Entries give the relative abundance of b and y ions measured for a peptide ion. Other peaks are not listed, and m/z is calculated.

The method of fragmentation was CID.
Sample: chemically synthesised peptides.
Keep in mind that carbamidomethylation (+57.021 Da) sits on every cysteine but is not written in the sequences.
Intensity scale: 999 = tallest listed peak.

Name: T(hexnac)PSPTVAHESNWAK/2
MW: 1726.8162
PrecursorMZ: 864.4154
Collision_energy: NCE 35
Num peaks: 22
404.229 10 y3
518.272 30 y4
521.259 40 y9²⁺
571.783 40 y10²⁺
586.272 10 b4
605.304 110 y5
620.309 519 y11²⁺
663.826 999 y12²⁺
687.320 10 b5
712.352 130 y13²⁺
734.347 60 y6
755.844 50 b12²⁺
791.363 70 b13²⁺
871.406 90 y7
942.443 220 y8
994.484 10 b8
1041.511 50 y9
1123.527 20 b9
1239.612 120 y11
1324.602 20 b11
1326.644 110 y12
1510.681 10 b12

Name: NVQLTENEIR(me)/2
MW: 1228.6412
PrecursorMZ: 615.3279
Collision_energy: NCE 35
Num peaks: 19
189.135 569 y1
214.119 130 b2
302.219 140 y2
342.177 390 b3
388.201 20 y6²⁺
431.261 80 y3
455.261 440 b4
508.772 899 y8²⁺
545.304 230 y4
556.309 190 b5
558.306 110 y9²⁺
674.347 380 y5
685.352 60 b6
775.394 999 y6
799.394 40 b7
888.479 719 y7
928.437 90 b8
1016.537 719 y8
1041.521 160 b9

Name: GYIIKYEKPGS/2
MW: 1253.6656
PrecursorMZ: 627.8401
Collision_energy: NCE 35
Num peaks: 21
221.092 106 b2
259.134 45 y5²⁺
260.124 151 y3
334.176 424 b3
369.713 45 b6²⁺
388.219 136 y4
404.714 121 y7²⁺
434.234 30 b7²⁺
447.260 151 b4
461.256 121 y8²⁺
498.282 76 b8²⁺
517.262 348 y5
546.808 227 b9²⁺
575.355 257 b5
599.329 999 y10²⁺
680.325 757 y6
738.419 151 b6
808.420 530 y7
867.461 182 b7
921.504 257 y8
995.556 151 b8

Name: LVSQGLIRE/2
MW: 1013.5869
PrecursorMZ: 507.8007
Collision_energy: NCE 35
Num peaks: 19
148.060 20 y1
213.160 300 b2
300.192 50 b3
304.162 250 y2
358.208 20 y6²⁺
401.725 290 y7²⁺
417.246 170 y3
428.250 60 b4
434.274 270 b8²⁺
451.259 40 y8²⁺
485.272 60 b5
530.330 60 y4
587.351 340 y5
598.356 60 b6
711.440 90 b7
715.410 100 y6
802.442 999 y7
867.541 80 b8
901.510 30 y8

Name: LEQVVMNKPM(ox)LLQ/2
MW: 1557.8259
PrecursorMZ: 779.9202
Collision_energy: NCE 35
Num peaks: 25
243.134 40 b2
260.160 70 y2
371.193 210 b3
373.245 30 y3
470.261 280 b4
471.758 10 b8²⁺
520.280 20 y4
569.329 709 b5
593.802 90 b10²⁺
617.333 430 y5
650.344 430 b11²⁺
658.857 210 y11²⁺
700.370 420 b6
706.886 899 b12²⁺
745.428 340 y6
814.413 230 b7
859.471 589 y7
942.508 270 b8
990.511 999 y8
1039.560 70 b9
1089.579 490 y9
1186.596 100 b10
1188.648 140 y10
1299.680 260 b11
1412.764 450 b12

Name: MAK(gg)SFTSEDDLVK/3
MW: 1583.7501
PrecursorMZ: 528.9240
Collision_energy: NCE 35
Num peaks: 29
203.085 150 b2
223.115 10 b3²⁺
246.181 110 y2
295.163 20 y5²⁺
340.165 240 b5²⁺
359.265 190 y3
390.689 380 b6²⁺
403.201 619 y7²⁺
434.205 160 b7²⁺
445.223 210 b3
453.724 999 y8²⁺
474.292 120 y4
498.726 130 b8²⁺
532.255 20 b4
556.240 90 b9²⁺
570.775 70 y10²⁺
589.319 440 y5
613.753 90 b10²⁺
670.295 110 b11²⁺
679.323 480 b5
691.844 829 y11²⁺
718.362 829 y6
719.830 170 b12²⁺
727.362 819 y12²⁺
780.371 230 b6
805.394 809 y7
867.403 40 b7
906.441 230 y8
1053.510 10 y9

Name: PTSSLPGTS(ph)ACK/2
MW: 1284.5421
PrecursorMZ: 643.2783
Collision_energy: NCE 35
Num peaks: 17
199.108 20 b2
286.140 20 b3
373.172 50 b4
378.181 20 y3
400.654 10 y7²⁺
486.256 240 b5
544.228 30 y10²⁺
545.179 490 y4
583.309 30 b6
594.752 999 y11²⁺
703.248 90 y6
741.378 10 b8
800.301 649 y7
913.385 30 y8
1000.417 30 y9
1087.449 60 y10
1139.444 20 b11

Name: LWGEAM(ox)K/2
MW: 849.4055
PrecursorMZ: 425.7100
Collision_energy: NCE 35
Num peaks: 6
300.171 470 b2
365.185 20 y3
369.168 40 y6²⁺
494.228 20 y4
551.249 999 y5
737.329 90 y6

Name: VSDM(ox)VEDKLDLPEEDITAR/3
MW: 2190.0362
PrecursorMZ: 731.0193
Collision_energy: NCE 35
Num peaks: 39
246.156 10 y2
302.135 10 b3
347.204 60 y3
449.170 30 b4
460.288 80 y4
465.730 999 y8²⁺
517.247 20 b9²⁺
522.272 170 y9²⁺
548.238 40 b5
575.315 360 y5
579.786 10 y10²⁺
631.303 250 b11²⁺
636.328 70 y11²⁺
677.281 40 b6
679.829 40 b12²⁺
700.375 20 y12²⁺
704.357 180 y6
744.350 10 b13²⁺
757.888 40 y13²⁺
792.308 40 b7
808.872 70 b14²⁺
822.410 70 y14²⁺
833.400 120 y7
866.385 20 b15²⁺
871.944 40 y15²⁺
920.403 30 b8
922.927 30 b16²⁺
930.453 739 y8
945.462 20 y16²⁺
973.451 20 b17²⁺
1002.975 60 y17²⁺
1008.970 10 b18²⁺
1033.487 30 b9
1043.537 40 y9
1046.491 40 y18²⁺
1148.514 140 b10
1158.564 30 y10
1261.598 370 b11
1271.648 30 y11

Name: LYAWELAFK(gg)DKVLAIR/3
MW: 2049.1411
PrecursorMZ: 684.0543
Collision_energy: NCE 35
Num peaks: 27
277.155 170 b2
348.192 90 b3
350.247 20 y6²⁺
359.240 20 y3
407.761 20 y7²⁺
472.324 190 y4
528.830 90 y8²⁺
534.271 40 b4
571.393 120 y5
602.364 260 y9²⁺
618.824 10 b9²⁺
637.883 320 y10²⁺
663.314 60 b5
694.425 290 y11²⁺
699.488 20 y6
740.385 50 b11²⁺
758.946 589 y12²⁺
776.398 50 b6
789.919 70 b12²⁺
814.515 10 y7
846.461 10 b13²⁺
847.435 60 b7
851.986 360 y13²⁺
887.504 999 y14²⁺
969.036 60 y15²⁺
994.503 20 b8
1236.641 10 b9

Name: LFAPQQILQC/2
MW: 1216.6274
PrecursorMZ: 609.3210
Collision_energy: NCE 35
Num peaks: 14
179.048 100 y1
261.160 230 b2
307.107 400 y2
332.197 370 b3
420.191 869 y3
533.275 430 y4
557.308 210 b5
661.334 240 y5
685.367 410 b6
798.451 999 b7
886.445 729 y7
911.535 709 b8
957.482 20 y8
1039.594 450 b9

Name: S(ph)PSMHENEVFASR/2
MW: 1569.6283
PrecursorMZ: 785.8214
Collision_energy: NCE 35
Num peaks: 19
262.151 10 y2
333.188 30 y3
411.709 10 y7²⁺
480.257 50 y4
544.760 140 y9²⁺
579.325 30 y5
610.280 130 y10²⁺
620.190 20 b5
653.796 849 y11²⁺
655.250 20 b11²⁺
702.322 999 y12²⁺
708.367 40 y6
749.232 40 b6
822.410 50 y7
951.453 90 y8
992.318 20 b8
1088.512 110 y9
1091.386 10 b9
1219.552 40 y10

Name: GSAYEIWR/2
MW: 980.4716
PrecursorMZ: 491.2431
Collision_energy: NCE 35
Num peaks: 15
145.061 30 b2
175.119 110 y1
216.098 80 b3
361.198 609 y2
379.161 260 b4
383.698 70 y5²⁺
419.216 589 y6²⁺
462.732 80 y7²⁺
474.282 539 y3
508.204 200 b5
603.325 999 y4
621.288 360 b6
766.388 809 y5
807.367 200 b7
837.425 370 y6

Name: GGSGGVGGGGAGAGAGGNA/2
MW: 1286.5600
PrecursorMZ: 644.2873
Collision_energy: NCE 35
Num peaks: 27
204.098 20 y2
259.104 30 b4
261.119 50 y3
316.125 30 b5
318.141 130 y4
389.178 80 y5
415.194 390 b6
446.199 360 y6
472.215 130 b7
517.237 180 y7
529.237 100 b8
574.258 529 y8
586.258 330 b9
702.317 190 y10
714.317 470 b11
759.338 150 y11
771.338 110 b12
816.359 280 y12
842.375 470 b13
873.381 999 y13
899.397 130 b14
970.434 390 b15
972.449 110 y14
1027.455 140 b16
1029.471 70 y15
1084.477 160 b17
1086.492 80 y16